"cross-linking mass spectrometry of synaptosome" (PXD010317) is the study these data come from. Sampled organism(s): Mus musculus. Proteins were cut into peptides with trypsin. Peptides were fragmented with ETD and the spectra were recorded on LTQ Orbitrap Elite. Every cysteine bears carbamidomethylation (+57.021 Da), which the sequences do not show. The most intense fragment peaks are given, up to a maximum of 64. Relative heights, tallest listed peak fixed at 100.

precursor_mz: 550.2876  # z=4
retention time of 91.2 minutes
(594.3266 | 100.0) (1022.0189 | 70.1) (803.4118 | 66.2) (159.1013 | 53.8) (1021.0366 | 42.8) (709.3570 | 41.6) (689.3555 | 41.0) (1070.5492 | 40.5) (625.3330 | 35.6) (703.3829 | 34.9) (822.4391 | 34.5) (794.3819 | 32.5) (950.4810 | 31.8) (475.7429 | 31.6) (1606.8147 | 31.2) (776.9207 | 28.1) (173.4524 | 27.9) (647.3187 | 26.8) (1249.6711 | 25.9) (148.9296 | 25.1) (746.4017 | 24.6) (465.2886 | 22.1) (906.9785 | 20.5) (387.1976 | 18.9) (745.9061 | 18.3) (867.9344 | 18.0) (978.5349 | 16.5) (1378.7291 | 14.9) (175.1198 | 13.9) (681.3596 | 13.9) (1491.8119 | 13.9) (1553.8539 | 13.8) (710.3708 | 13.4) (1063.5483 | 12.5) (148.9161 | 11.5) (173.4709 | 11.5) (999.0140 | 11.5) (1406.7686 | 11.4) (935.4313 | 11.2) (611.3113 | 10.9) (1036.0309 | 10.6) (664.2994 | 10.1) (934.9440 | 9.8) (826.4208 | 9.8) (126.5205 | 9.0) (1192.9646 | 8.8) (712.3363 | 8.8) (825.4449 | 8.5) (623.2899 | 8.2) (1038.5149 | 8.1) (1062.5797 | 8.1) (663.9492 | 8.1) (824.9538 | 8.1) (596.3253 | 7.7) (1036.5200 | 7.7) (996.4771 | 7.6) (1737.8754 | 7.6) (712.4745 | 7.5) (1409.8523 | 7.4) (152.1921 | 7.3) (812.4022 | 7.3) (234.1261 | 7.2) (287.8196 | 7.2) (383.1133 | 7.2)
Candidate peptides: {"GVPPPEDLRSPSRFYPMPR": 0.99}
Mods: none
Molecular formula: C99H152N28O27S
Calculated mass: 2197.1102 Da
Mass error: +5.0 ppm
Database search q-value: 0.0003
Protein: Pleckstrin homology domain-containing family A member 6 (Plekha6, Q7TQG1)
Organism: Mus musculus
Observed mass: 2197.121 Da
What each peak is:
(594.3266 | 100.0) [c6] (1022.0189 | 70.1) [?] (803.4118 | 66.2) [z13++] (159.1013 | 53.8) [z1] (1021.0366 | 42.8) [c18++] (709.3570 | 41.6) [c7] (689.3555 | 41.0) [z11++] (1070.5492 | 40.5) [?] (625.3330 | 35.6) [c12++] (703.3829 | 34.9) [c13++] (822.4391 | 34.5) [c8] (794.3819 | 32.5) [z6] (950.4810 | 31.8) [z7] (475.7429 | 31.6) [z7++] (1606.8147 | 31.2) [?] (776.9207 | 28.1) [c14++] (173.4524 | 27.9) [?] (647.3187 | 26.8) [z5] (1249.6711 | 25.9) [c12] (148.9296 | 25.1) [?] (746.4017 | 24.6) [z12++ M+1] (465.2886 | 22.1) [c5] (906.9785 | 20.5) [c16++] (387.1976 | 18.9) [z3] (745.9061 | 18.3) [z12++] (867.9344 | 18.0) [z14++] (978.5349 | 16.5) [c9] (1378.7291 | 14.9) [?] (175.1198 | 13.9) [y1] (681.3596 | 13.9) [?] (1491.8119 | 13.9) [?] (1553.8539 | 13.8) [?] (710.3708 | 13.4) [?] (1063.5483 | 12.5) [?] (148.9161 | 11.5) [?] (173.4709 | 11.5) [?] (999.0140 | 11.5) [?] (1406.7686 | 11.4) [?] (935.4313 | 11.2) [?] (611.3113 | 10.9) [z10++] (1036.0309 | 10.6) [?] (664.2994 | 10.1) [?] (934.9440 | 9.8) [?] (826.4208 | 9.8) [?] (126.5205 | 9.0) [?] (1192.9646 | 8.8) [?] (712.3363 | 8.8) [?] (825.4449 | 8.5) [?] (623.2899 | 8.2) [?] (1038.5149 | 8.1) [?] (1062.5797 | 8.1) [?] (663.9492 | 8.1) [?] (824.9538 | 8.1) [?] (596.3253 | 7.7) [?] (1036.5200 | 7.7) [?] (996.4771 | 7.6) [?] (1737.8754 | 7.6) [?] (712.4745 | 7.5) [?] (1409.8523 | 7.4) [?] (152.1921 | 7.3) [?] (812.4022 | 7.3) [?] (234.1261 | 7.2) [?] (287.8196 | 7.2) [?] (383.1133 | 7.2) [?]